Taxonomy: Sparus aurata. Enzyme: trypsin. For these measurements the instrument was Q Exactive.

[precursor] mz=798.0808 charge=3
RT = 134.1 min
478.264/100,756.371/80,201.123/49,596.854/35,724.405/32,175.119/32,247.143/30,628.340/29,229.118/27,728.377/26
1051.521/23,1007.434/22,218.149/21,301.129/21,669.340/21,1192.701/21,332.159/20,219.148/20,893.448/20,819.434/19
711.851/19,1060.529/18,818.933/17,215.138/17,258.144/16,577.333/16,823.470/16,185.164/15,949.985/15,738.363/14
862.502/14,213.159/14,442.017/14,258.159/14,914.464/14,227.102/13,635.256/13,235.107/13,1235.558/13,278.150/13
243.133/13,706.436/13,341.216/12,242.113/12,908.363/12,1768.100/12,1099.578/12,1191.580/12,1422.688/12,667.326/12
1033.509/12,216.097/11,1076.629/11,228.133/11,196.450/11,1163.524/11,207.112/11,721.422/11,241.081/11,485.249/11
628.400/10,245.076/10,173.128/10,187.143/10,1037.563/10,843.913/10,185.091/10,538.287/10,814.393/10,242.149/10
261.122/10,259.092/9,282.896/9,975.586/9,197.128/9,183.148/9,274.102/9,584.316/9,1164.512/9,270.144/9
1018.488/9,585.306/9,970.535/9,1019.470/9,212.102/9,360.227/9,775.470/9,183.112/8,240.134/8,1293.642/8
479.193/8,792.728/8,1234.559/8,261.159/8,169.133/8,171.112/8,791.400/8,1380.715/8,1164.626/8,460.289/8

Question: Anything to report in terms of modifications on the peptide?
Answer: No.

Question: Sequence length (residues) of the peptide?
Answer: Length: 20 residues.

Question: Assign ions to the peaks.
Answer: y2+ +AK at 218.149, y4+ +PY at 478.264, y5+ +V at 577.333, y6+ +F at 724.405, y7+ +V at 823.470, y8+ +F at 970.535, y9+ +E at 1099.578, y14++ at 818.933, b5+ at 669.340, b6+ +S at 756.371, b9+ +PPT at 1051.521, b11+ +LE at 1293.642, b12+ +E at 1422.688, b12++ at 711.851, y2-NH3+ at 201.123, b6-H2O+ at 738.363, b9-H2O+ at 1033.509, a6+ at 728.377, internal-PYA at 332.159, internal-PPTLE at 538.287, internal-PPTLEE at 667.326, y14++ 13C at 819.434

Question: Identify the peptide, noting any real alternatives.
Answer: RQQQQSPPTLEEFVFVPYAK
Estimated confidence: 99%
Alternative assignments: none close

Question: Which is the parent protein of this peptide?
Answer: Fatty acid synthase (FASN, A0A671VFH0), residues 1109 to 1128.